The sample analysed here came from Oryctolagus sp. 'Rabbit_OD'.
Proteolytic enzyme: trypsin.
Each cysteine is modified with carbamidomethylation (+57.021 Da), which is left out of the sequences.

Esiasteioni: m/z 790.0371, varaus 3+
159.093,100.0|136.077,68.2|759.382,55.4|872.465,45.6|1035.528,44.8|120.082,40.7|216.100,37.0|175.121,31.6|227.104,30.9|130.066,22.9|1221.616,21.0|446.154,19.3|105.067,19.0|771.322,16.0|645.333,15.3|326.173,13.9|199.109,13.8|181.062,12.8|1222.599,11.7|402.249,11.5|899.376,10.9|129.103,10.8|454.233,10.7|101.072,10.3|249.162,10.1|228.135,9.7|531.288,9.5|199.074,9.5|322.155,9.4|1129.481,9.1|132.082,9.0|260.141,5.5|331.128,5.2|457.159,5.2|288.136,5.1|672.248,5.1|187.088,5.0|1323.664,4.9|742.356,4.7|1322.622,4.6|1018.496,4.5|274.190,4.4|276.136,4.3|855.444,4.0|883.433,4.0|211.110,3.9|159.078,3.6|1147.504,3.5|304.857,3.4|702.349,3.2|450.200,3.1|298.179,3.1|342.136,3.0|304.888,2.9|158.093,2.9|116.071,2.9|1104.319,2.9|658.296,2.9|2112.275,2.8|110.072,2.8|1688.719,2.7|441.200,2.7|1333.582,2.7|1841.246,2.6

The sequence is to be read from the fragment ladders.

Precursor record: m/z 790.0371 | charge 3+ | neutral mass 2367.089 Da.

For the y series, read from the C-terminus and start from water plus a proton (19.018):
y1 175.121: +156.103 = R
y2 274.190: +99.069 = V
y3 402.249: +128.059 = Q
y4 531.288: +129.039 = E
y5 645.333: +114.045 = N
y6 759.382: +114.049 = N
y7 872.465: +113.083 = L/I
y8 1035.528: +163.063 = Y
y9 1221.616: +186.088 = W
Delta mass, final y ion to intact peptide (MH+): 1146.48 = an unread stretch

b ladder, starting at 1.007 for a proton, read from the N-terminus:
b2 216.100: +215.093 = a gap consistent with N + T, or Q + S
b3 331.128: +115.028 = D
b4 446.154: +115.026 = D
b6 672.248: +226.094 = a gap consistent with E + P
b7 771.322: +99.074 = V
b8 899.376: +128.054 = Q
b10 1147.504: +248.128 = a gap consistent with F + T
b11 1333.582: +186.078 = W

So far the sequence reads [215.093]DD[226.094]VQ[248.128]WYLNNEQVR, with masses in place of the unread parts. Any L could be I.

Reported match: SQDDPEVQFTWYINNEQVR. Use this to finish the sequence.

215.093 = SQ (calculated 215.091)
226.094 = PE (calculated 226.095)
248.128 = FT (calculated 248.116)
Total: 2367.077 Da calculated, 2367.089 Da from the precursor.

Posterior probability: 99%
Peak labels: 175.12 (y1); 274.19 (y2); 402.25 (y3); 531.29 (y4); 645.33 (y5); 759.38 (y6); 872.47 (y7); 1035.53 (y8); 1221.62 (y9); 216.10 (b2); 331.13 (b3); 446.15 (b4); 672.25 (b6); 771.32 (b7); 899.38 (b8); 1147.50 (b10); 1333.58 (b11); 158.09 (y1-NH3); 742.36 (y6-NH3); 855.44 (y7-NH3); 1018.50 (y8-NH3); 199.07 (b2-NH3); 1129.48 (b10-H2O); 199.11 (PE-CO internal); 227.10 (PE internal); 228.14 (VQ internal); 260.14 (TW-CO internal); 276.14 (QF internal); 288.14 (TW internal); 326.17 (PEV internal); 441.20 (DPEV internal); 454.23 (PEVQ internal); 457.16 (DDPE internal); 702.35 (PEVQFT internal); 101.07 (immonium Q); 120.08 (immonium F); 136.08 (immonium Y); 159.09 (immonium W)